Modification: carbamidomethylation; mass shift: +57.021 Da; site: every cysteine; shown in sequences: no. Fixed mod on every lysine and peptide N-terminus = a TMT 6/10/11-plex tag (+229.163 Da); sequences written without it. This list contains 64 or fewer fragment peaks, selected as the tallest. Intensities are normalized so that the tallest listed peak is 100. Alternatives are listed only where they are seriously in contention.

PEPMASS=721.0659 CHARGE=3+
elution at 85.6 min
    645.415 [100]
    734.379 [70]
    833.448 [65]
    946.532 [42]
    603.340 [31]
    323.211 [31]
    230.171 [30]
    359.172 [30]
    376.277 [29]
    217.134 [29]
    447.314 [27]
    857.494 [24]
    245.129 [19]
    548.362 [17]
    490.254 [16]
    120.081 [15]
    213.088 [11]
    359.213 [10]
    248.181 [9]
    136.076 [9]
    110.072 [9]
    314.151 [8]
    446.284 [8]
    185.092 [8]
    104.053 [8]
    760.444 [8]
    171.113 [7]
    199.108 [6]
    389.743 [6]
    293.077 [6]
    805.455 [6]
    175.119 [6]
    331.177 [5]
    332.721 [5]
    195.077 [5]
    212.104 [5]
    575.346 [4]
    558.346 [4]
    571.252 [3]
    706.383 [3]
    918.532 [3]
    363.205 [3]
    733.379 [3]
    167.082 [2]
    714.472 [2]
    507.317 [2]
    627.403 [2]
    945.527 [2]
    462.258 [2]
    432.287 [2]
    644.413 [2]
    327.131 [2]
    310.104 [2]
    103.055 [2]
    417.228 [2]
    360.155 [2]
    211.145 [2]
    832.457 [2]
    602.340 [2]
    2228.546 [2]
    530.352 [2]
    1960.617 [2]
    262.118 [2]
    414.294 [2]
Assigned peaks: y1 376.277 | y2 447.314 | y3 548.362 | y4 645.415 | y4 2+ 323.211 | y5 760.444 | y6 857.494 | b1 359.213 | b2 490.254 | b3 603.340 | b4 734.379 | b5 833.448 | b6 946.532 | y3-H2O 530.352 | y4-H2O 627.403 | a2 462.258 | a3 575.346 | a4 706.383 | a5 805.455 | a6 918.532 | int PT-CO 171.113 | int PD-CO 185.092 | int PT 199.108 | int LP 211.145 | int NP 212.104 | int PD 213.088 | int PF-CO 217.134 | int PF 245.129 | int FN 262.118 | int NPD 327.131 | int PFN 359.172 | int PFNPD 571.252 | imm(M) 104.053 | imm(F) 120.081 | intact tag 230.171
Putative peptide: EMIMVLPFNPDPTAK
Conf.: firm, 99%
Mods: only the fixed ones
Formula: C93[13C]8H163N19[15N]2O26S2
Monoisotopic mass: 2160.1729 Da
Precursor error: +1.4 ppm
Explained intensity: 85%
Bond coverage: 12 of 14
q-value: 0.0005
Species: Oreochromis niloticus
Specificity: one end was not made by the enzyme
Order taken from the database: P7-N9

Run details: The sample was obtained from Oreochromis niloticus niloticus. Recorded for this sample: fraction: 5. The enzyme used for digestion was trypsin. Run on Q Exactive, fragmented with HCD.